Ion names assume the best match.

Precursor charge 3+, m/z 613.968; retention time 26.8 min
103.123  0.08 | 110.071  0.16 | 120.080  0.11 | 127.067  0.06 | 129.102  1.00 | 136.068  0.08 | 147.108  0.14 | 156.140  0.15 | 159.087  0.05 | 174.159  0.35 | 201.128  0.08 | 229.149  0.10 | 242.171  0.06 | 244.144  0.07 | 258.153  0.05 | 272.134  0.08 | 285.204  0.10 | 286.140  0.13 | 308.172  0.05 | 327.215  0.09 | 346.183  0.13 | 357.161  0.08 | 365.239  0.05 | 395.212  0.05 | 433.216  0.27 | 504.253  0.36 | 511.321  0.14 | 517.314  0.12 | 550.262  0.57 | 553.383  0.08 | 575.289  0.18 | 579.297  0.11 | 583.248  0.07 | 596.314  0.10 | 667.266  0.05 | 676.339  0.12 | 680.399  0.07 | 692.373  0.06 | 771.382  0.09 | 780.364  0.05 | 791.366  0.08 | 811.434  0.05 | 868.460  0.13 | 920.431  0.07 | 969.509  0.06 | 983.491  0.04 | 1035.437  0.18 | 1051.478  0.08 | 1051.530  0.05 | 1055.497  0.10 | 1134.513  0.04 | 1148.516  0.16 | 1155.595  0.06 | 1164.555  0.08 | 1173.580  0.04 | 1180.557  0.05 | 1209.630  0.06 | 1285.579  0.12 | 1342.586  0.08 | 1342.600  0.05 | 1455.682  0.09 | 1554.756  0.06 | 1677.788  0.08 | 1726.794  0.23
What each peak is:
  110.071 H immonium
  272.134 y3-NH3
  286.140 b3
  308.172 int(LGH)
  346.183 y4
  433.216 y5
  504.253 y6
  575.289 y7
  676.339 y8
  692.373 b7
  791.366 y9
  1035.437 y11
  1148.516 y12
  1164.555 b11
  1285.579 y13
  1342.600 y14
  1455.682 y15
  1554.756 y16
  1726.794 y18
Peptide candidates:
  IGDVLGHLDEDTAASGGGR: very high
Monoisotopic mass: 1838.8759 Da; Explained intensity: 33%; Residues the ladder does not order: G2-D3, D9-E10, G16-R19

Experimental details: Enzymatic digestion was performed using trypsin.